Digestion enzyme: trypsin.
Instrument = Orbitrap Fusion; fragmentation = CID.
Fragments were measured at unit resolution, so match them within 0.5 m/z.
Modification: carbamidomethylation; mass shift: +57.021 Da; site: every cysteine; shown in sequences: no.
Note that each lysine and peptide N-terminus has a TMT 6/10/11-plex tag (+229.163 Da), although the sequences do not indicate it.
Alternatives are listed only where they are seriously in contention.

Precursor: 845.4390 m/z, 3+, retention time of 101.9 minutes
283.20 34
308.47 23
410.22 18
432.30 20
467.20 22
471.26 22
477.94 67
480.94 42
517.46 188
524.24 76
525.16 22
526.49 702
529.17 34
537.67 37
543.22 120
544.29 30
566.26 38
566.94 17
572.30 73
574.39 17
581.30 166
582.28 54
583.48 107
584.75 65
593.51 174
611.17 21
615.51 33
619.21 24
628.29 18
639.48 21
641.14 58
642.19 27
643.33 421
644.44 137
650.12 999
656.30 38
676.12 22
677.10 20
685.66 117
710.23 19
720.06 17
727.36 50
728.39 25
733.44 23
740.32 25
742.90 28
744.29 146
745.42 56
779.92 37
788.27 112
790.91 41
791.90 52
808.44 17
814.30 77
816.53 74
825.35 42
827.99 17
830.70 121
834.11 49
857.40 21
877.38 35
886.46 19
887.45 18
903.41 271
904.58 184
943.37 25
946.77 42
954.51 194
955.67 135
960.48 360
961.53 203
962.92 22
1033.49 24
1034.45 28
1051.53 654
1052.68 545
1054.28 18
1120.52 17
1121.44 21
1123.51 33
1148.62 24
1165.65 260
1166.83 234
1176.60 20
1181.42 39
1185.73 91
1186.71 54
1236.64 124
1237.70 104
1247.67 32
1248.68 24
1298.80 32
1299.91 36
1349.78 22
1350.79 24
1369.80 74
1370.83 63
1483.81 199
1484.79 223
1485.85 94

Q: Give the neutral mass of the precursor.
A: 2533.295 Da = 3 × (m/z − 1.00728).

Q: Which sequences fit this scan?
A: DINAPYGPQLANPPIYGPHDR
Conf.: 99%

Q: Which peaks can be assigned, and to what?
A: b10(2+) (650.12), y9(2+) (526.49), y9 (1051.53), y9 isotope (1052.68), b4 (643.33), b7 (960.48), b6 (903.41), y10 (1165.65), y10 isotope (1166.83), b12 isotope (1484.79), b7 isotope (961.53), b12 (1483.81), y8 (954.51), b6 isotope (904.58), y5 (581.30), y6 (744.29), b4 isotope (644.44), y8 isotope (955.67), y11 (1236.64), b14-18(2+) (830.70), b11(2+) (685.66), y14(2+) (788.27), y10(2+) (583.48), y11 isotope (1237.70), b9 (1185.73), y4 (524.24), b11 (1369.80), y15(2+) (816.53), b3 (572.30), b11 isotope (1370.83), y6 isotope (745.42), b9 isotope (1186.71), y5 isotope (582.28), y6-17 (727.36), b13(2+) (790.91), b10 (1298.80), y6-17 isotope (728.39), y9-18 (1033.49), b12-18(2+) (733.44), y4 isotope (525.16), y12 (1349.78), y7 (857.40)

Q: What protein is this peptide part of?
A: Phospholipase D3 (PAPYR_9771, A0ABQ8U7I6), residues 716 to 736.

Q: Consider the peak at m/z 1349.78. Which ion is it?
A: Peak m/z 1349.78 -> y12: the last 12 residues (LANPPIYGPHDR), charge 1+.